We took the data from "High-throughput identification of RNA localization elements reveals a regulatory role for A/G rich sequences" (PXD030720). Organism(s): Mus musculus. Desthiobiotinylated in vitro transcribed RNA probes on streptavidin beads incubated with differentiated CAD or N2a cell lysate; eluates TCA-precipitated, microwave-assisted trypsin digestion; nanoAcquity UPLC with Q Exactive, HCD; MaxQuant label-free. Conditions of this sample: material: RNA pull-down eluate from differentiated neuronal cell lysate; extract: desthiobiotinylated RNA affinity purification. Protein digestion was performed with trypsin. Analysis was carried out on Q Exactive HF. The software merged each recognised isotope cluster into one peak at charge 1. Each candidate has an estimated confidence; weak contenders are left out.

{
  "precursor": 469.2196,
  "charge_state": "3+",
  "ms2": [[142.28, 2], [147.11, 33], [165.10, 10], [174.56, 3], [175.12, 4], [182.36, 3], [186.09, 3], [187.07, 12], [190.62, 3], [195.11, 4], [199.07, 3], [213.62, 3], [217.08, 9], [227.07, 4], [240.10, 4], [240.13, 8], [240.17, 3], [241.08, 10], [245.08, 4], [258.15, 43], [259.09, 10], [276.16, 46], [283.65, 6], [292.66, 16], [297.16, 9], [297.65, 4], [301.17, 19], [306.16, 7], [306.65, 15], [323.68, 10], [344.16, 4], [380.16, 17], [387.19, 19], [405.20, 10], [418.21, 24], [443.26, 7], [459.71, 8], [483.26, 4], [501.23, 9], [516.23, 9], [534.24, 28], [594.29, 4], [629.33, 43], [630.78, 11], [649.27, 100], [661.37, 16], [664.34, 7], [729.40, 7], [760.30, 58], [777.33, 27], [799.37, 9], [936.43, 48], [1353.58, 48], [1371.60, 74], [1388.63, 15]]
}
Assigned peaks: 147.11 y1, 187.07 int AD, 213.62 b4-NH3(2+), 217.08 int DE-CO, 227.07 int DE-H2O, 240.17 b2-NH3, 241.08 int EE-H2O, 245.08 int DE, 258.15 y2-H2O, 259.09 int EE, 276.16 y2, 306.16 b6-H2O(2+), 306.65 b6-NH3(2+), 380.16 y6-H2O(2+), 387.19 y3-H2O, 405.20 y3, 443.26 b4, 483.26 b5-NH3, 501.23 b9(2+), 516.23 y4-H2O, 534.24 y4, 629.33 b6, 649.27 y5, 760.30 y6-NH3, 777.33 y6
Assignment: KKADGEQDEEEK [0.99]
Molecular formula: C56H92N16O26 | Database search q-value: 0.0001 | Precursor neutral mass: 1404.637 Da